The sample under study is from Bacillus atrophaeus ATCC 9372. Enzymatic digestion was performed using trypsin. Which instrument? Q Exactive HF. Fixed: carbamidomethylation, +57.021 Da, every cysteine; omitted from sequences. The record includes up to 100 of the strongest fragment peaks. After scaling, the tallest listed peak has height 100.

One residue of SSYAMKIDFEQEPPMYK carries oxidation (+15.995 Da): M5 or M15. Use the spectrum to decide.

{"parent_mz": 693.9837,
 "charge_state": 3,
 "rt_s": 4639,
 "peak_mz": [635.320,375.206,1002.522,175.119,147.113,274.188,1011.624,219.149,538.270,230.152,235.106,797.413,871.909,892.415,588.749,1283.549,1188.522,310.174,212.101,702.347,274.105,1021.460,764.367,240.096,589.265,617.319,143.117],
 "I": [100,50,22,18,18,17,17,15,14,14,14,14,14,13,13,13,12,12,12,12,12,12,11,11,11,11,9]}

It is on M5, making the peptide SSYAM[+15.9949]KIDFEQEPPMYK. On the basis of y(4) at 538.270, y(5) at 635.320 and y(7) at 892.415, the site that fits is M5, not M15.

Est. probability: 99%
Marked peaks:
y(1): 147.11
y(2): 310.17
y(4): 538.27
y(5): 635.32
y(6): 764.37
y(7): 892.42
y(8): 1021.46
y(10): 1283.55
y(14)²⁺: 871.91
b(10): 1188.52
int(YA): 235.11